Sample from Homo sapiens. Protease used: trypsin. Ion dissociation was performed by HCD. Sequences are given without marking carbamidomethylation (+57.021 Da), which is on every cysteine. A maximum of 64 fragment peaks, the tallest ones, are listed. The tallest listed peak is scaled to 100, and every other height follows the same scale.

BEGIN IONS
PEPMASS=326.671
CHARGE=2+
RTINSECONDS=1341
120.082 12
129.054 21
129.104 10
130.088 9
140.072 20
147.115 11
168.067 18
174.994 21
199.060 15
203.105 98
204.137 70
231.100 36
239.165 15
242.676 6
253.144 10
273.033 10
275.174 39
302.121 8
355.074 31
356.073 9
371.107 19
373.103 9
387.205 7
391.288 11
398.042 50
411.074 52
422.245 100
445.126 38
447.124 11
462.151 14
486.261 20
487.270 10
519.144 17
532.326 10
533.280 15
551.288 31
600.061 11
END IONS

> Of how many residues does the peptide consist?
The peptide is 6 residues long.

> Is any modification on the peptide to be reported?
No, none to report.

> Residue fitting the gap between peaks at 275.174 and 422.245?
The gap amounts to 147.071; the matching residue is phenylalanine (F) at residue mass 147.068.

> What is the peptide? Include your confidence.
TEFAGK (99%)

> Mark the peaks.
147.12 is y1; 204.14 is y2; 275.17 is y3; 422.25 is y4; 551.29 is y5; 231.10 is b2; 129.10 is y1-H2O; 130.09 is y1-NH3; 533.28 is y5-H2O; 203.11 is a2; 120.08 is Imm-F

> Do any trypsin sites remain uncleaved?
No, none.